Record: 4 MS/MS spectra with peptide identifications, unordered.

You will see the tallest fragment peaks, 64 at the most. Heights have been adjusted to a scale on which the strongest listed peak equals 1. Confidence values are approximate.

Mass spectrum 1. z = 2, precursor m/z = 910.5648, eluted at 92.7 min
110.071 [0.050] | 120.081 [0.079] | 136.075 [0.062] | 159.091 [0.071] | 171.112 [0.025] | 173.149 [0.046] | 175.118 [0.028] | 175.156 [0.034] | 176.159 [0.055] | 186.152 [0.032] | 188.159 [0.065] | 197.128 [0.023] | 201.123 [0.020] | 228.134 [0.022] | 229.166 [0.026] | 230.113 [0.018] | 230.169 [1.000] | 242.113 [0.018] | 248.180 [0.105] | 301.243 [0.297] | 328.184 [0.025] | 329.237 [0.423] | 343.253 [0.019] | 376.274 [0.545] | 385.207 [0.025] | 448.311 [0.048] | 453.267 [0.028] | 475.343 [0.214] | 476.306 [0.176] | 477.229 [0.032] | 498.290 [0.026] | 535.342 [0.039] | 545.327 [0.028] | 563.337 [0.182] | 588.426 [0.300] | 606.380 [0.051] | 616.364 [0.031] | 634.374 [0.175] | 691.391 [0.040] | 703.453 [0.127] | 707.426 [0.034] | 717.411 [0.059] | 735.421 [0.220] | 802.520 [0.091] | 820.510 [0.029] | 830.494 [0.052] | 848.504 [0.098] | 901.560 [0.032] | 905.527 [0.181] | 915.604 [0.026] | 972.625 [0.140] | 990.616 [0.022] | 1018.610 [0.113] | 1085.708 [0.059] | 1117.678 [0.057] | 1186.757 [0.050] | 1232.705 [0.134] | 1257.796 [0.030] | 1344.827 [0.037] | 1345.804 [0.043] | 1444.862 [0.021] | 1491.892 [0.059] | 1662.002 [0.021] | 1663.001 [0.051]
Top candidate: (tmt)-VFSATLGLVDIVK(tmt), 0.99
Precursor neutral mass: 1819.115 Da
Peaks accounted for:
110.071 [0.050] "none" | 120.081 [0.079] "imm. F" | 136.075 [0.062] "none" | 159.091 [0.071] "none" | 171.112 [0.025] "int LG" | 173.149 [0.046] "none" | 175.118 [0.028] "none" | 175.156 [0.034] "none" | 176.159 [0.055] "none" | 186.152 [0.032] "none" | 188.159 [0.065] "none" | 197.128 [0.023] "none" | 201.123 [0.020] "none" | 228.134 [0.022] "none" | 229.166 [0.026] "none" | 230.113 [0.018] "none" | 230.169 [1.000] "cleaved tag" | 242.113 [0.018] "none" | 248.180 [0.105] "none" | 301.243 [0.297] "a1+" | 328.184 [0.025] "int LVD" | 329.237 [0.423] "b1+" | 343.253 [0.019] "none" | 376.274 [0.545] "y1+" | 385.207 [0.025] "int GLVD" | 448.311 [0.048] "a2+" | 453.267 [0.028] "none" | 475.343 [0.214] "y2+" | 476.306 [0.176] "b2+" | 477.229 [0.032] "none" | 498.290 [0.026] "none" | 535.342 [0.039] "a3+" | 545.327 [0.028] "b3-H2O+" | 563.337 [0.182] "b3+" | 588.426 [0.300] "y3+" | 606.380 [0.051] "a4+" | 616.364 [0.031] "b4-H2O+" | 634.374 [0.175] "b4+" | 691.391 [0.040] "none" | 703.453 [0.127] "y4+" | 707.426 [0.034] "a5+" | 717.411 [0.059] "b5-H2O+" | 735.421 [0.220] "b5+" | 802.520 [0.091] "y5+" | 820.510 [0.029] "a6+" | 830.494 [0.052] "b6-H2O+" | 848.504 [0.098] "b6+" | 901.560 [0.032] "p-H2O++" | 905.527 [0.181] "b7+" | 915.604 [0.026] "y6+" | 972.625 [0.140] "y7+" | 990.616 [0.022] "a8+" | 1018.610 [0.113] "b8+" | 1085.708 [0.059] "y8+" | 1117.678 [0.057] "b9+" | 1186.757 [0.050] "y9+" | 1232.705 [0.134] "b10+" | 1257.796 [0.030] "y10+" | 1344.827 [0.037] "y11+" | 1345.804 [0.043] "none" | 1444.862 [0.021] "b12+" | 1491.892 [0.059] "y12+" | 1662.002 [0.021] "none" | 1663.001 [0.051] "none"

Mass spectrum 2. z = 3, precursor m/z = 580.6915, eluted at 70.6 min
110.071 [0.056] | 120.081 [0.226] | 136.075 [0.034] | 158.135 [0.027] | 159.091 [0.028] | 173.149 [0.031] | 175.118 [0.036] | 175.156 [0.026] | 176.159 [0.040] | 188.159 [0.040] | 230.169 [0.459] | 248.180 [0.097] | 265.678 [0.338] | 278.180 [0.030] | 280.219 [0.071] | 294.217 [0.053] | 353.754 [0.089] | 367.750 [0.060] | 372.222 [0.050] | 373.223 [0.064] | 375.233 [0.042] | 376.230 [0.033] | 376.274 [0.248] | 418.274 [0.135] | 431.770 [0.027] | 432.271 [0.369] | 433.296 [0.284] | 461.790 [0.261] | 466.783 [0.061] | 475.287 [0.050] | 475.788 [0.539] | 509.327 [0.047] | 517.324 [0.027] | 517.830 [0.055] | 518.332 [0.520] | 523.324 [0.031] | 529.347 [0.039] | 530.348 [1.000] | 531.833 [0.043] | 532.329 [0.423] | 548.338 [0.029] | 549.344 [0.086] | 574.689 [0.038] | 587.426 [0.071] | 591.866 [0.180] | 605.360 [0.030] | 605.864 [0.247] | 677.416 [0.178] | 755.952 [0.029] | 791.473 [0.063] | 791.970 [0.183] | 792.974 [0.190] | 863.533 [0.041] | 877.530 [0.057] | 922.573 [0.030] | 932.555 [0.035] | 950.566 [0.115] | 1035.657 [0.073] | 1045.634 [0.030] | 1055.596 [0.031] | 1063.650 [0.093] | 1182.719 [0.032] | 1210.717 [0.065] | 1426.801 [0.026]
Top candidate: (tmt)-K(tmt)FESLFPGK(tmt), 0.99
Precursor neutral mass: 1739.053 Da
Peaks accounted for:
110.071 [0.056] "none" | 120.081 [0.226] "imm. F" | 136.075 [0.034] "none" | 158.135 [0.027] "none" | 159.091 [0.028] "none" | 173.149 [0.031] "none" | 175.118 [0.036] "none" | 175.156 [0.026] "none" | 176.159 [0.040] "none" | 188.159 [0.040] "none" | 230.169 [0.459] "cleaved tag" | 248.180 [0.097] "none" | 265.678 [0.338] "y3++" | 278.180 [0.030] "none" | 280.219 [0.071] "none" | 294.217 [0.053] "b1++" | 353.754 [0.089] "none" | 367.750 [0.060] "b2++" | 372.222 [0.050] "none" | 373.223 [0.064] "none" | 375.233 [0.042] "none" | 376.230 [0.033] "none" | 376.274 [0.248] "y1+" | 418.274 [0.135] "none" | 431.770 [0.027] "none" | 432.271 [0.369] "b3++" | 433.296 [0.284] "y2+" | 461.790 [0.261] "none" | 466.783 [0.061] "b4-H2O++" | 475.287 [0.050] "none" | 475.788 [0.539] "b4++" | 509.327 [0.047] "none" | 517.324 [0.027] "none" | 517.830 [0.055] "none" | 518.332 [0.520] "none" | 523.324 [0.031] "b5-H2O++" | 529.347 [0.039] "none" | 530.348 [1.000] "y3+" | 531.833 [0.043] "none" | 532.329 [0.423] "b5++" | 548.338 [0.029] "none" | 549.344 [0.086] "none" | 574.689 [0.038] "p-H2O+++" | 587.426 [0.071] "b1+" | 591.866 [0.180] "none" | 605.360 [0.030] "none" | 605.864 [0.247] "b6++" | 677.416 [0.178] "y4+" | 755.952 [0.029] "none" | 791.473 [0.063] "none" | 791.970 [0.183] "none" | 792.974 [0.190] "none" | 863.533 [0.041] "b3+" | 877.530 [0.057] "y6+" | 922.573 [0.030] "a4+" | 932.555 [0.035] "b4-H2O+" | 950.566 [0.115] "b4+" | 1035.657 [0.073] "a5+" | 1045.634 [0.030] "b5-H2O+" | 1055.596 [0.031] "none" | 1063.650 [0.093] "b5+" | 1182.719 [0.032] "a6+" | 1210.717 [0.065] "b6+" | 1426.801 [0.026] "none"

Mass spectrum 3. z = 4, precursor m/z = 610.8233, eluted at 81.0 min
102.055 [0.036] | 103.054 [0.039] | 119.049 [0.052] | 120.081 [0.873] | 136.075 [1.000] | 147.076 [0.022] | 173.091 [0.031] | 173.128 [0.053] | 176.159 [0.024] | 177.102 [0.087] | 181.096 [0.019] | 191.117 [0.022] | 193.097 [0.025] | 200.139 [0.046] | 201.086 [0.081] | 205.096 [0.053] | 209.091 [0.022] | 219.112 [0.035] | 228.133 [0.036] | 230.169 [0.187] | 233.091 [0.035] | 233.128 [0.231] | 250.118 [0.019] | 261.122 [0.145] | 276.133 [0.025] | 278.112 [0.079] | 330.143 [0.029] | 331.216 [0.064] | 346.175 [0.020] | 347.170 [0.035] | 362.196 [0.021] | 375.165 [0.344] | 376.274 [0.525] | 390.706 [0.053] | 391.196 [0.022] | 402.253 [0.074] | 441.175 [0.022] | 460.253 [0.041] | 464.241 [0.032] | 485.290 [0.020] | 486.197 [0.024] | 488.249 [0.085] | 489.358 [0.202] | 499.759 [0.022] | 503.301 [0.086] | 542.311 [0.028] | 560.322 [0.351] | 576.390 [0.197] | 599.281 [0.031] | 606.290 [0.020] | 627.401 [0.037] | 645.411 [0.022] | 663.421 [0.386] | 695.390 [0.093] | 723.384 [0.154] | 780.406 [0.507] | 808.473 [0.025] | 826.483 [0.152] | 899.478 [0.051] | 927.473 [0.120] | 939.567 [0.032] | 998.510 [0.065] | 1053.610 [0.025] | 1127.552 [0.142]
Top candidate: (tmt)-TATGYGFAEPYNLYSSLK(tmt), 0.99
Precursor neutral mass: 2439.264 Da
Peaks accounted for:
102.055 [0.036] "imm. E" | 103.054 [0.039] "none" | 119.049 [0.052] "none" | 120.081 [0.873] "imm. F" | 136.075 [1.000] "imm. Y" | 147.076 [0.022] "none" | 173.091 [0.031] "int AT" | 173.128 [0.053] "none" | 176.159 [0.024] "none" | 177.102 [0.087] "int GF-CO" | 181.096 [0.019] "none" | 191.117 [0.022] "int FA-CO" | 193.097 [0.025] "none" | 200.139 [0.046] "int NL-CO" | 201.086 [0.081] "int AE" | 205.096 [0.053] "int GF" | 209.091 [0.022] "none" | 219.112 [0.035] "int FA" | 228.133 [0.036] "int NL" | 230.169 [0.187] "cleaved tag" | 233.091 [0.035] "none" | 233.128 [0.231] "int PY-CO" | 250.118 [0.019] "int YN-CO" | 261.122 [0.145] "int PY" | 276.133 [0.025] "int GFA" | 278.112 [0.079] "int YN" | 330.143 [0.029] "none" | 331.216 [0.064] "b1+" | 346.175 [0.020] "none" | 347.170 [0.035] "none" | 362.196 [0.021] "none" | 375.165 [0.344] "int PYN" | 376.274 [0.525] "y1+" | 390.706 [0.053] "none" | 391.196 [0.022] "int YNL" | 402.253 [0.074] "b2+" | 441.175 [0.022] "none" | 460.253 [0.041] "none" | 464.241 [0.032] "none" | 485.290 [0.020] "b3-H2O+" | 486.197 [0.024] "none" | 488.249 [0.085] "int PYNL" | 489.358 [0.202] "y2+" | 499.759 [0.022] "none" | 503.301 [0.086] "b3+" | 542.311 [0.028] "b4-H2O+" | 560.322 [0.351] "b4+" | 576.390 [0.197] "y3+" | 599.281 [0.031] "none" | 606.290 [0.020] "none" | 627.401 [0.037] "none" | 645.411 [0.022] "y4-H2O+" | 663.421 [0.386] "y4+" | 695.390 [0.093] "a5+" | 723.384 [0.154] "b5+" | 780.406 [0.507] "b6+" | 808.473 [0.025] "y5-H2O+" | 826.483 [0.152] "y5+" | 899.478 [0.051] "a7+" | 927.473 [0.120] "b7+" | 939.567 [0.032] "y6+" | 998.510 [0.065] "b8+" | 1053.610 [0.025] "y7+" | 1127.552 [0.142] "b9+"

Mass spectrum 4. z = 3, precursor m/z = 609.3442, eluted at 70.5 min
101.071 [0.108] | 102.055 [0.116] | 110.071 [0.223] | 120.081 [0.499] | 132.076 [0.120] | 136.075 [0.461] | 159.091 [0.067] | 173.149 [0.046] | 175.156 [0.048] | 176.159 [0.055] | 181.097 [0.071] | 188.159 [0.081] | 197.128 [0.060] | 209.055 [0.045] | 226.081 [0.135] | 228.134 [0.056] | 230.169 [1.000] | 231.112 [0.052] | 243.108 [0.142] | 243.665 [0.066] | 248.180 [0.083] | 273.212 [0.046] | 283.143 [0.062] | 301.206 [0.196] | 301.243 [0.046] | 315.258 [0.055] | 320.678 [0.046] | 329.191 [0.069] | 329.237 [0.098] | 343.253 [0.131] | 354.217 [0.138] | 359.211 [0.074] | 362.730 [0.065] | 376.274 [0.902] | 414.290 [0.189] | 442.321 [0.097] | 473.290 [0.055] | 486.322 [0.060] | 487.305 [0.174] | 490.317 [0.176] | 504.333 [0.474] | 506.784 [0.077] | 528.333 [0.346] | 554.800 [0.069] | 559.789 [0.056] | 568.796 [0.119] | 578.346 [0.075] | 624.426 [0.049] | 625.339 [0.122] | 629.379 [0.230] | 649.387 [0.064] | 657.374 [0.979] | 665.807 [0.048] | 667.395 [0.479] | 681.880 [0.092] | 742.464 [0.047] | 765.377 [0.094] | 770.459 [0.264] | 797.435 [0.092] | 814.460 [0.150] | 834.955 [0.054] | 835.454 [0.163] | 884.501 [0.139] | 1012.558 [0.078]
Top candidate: (tmt)-ALNEINQFYQK(tmt), 0.99
Precursor neutral mass: 1825.011 Da
Peaks accounted for:
101.071 [0.108] "imm. Q" | 102.055 [0.116] "imm. E" | 110.071 [0.223] "none" | 120.081 [0.499] "imm. F" | 132.076 [0.120] "none" | 136.075 [0.461] "imm. Y" | 159.091 [0.067] "none" | 173.149 [0.046] "none" | 175.156 [0.048] "none" | 176.159 [0.055] "none" | 181.097 [0.071] "none" | 188.159 [0.081] "none" | 197.128 [0.060] "none" | 209.055 [0.045] "none" | 226.081 [0.135] "none" | 228.134 [0.056] "int LN" | 230.169 [1.000] "cleaved tag" | 231.112 [0.052] "none" | 243.108 [0.142] "int NQ" | 243.665 [0.066] "none" | 248.180 [0.083] "none" | 273.212 [0.046] "a1+" | 283.143 [0.062] "none" | 301.206 [0.196] "b1+" | 301.243 [0.046] "none" | 315.258 [0.055] "none" | 320.678 [0.046] "none" | 329.191 [0.069] "none" | 329.237 [0.098] "none" | 343.253 [0.131] "none" | 354.217 [0.138] "none" | 359.211 [0.074] "none" | 362.730 [0.065] "none" | 376.274 [0.902] "y1+" | 414.290 [0.189] "b2+" | 442.321 [0.097] "none" | 473.290 [0.055] "none" | 486.322 [0.060] "y2-H2O+" | 487.305 [0.174] "y2-NH3+" | 490.317 [0.176] "none" | 504.333 [0.474] "y2+" | 506.784 [0.077] "none" | 528.333 [0.346] "b3+" | 554.800 [0.069] "none" | 559.789 [0.056] "none" | 568.796 [0.119] "none" | 578.346 [0.075] "none" | 624.426 [0.049] "none" | 625.339 [0.122] "none" | 629.379 [0.230] "a4+" | 649.387 [0.064] "y3-H2O+" | 657.374 [0.979] "b4+" | 665.807 [0.048] "none" | 667.395 [0.479] "y3+" | 681.880 [0.092] "none" | 742.464 [0.047] "a5+" | 765.377 [0.094] "none" | 770.459 [0.264] "b5+" | 797.435 [0.092] "y4-NH3+" | 814.460 [0.150] "y4+" | 834.955 [0.054] "none" | 835.454 [0.163] "none" | 884.501 [0.139] "b6+" | 1012.558 [0.078] "b7+"

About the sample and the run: Species of origin: Mus musculus. Recorded for this sample: material: CD4+ T cell blasts; extract: streptavidin affinity purification; mixed: p110δ-AviTag vs control pull-down, unstimulated vs TCR-stimulated. Digested with trypsin. Acquired on Q Exactive Plus with HCD.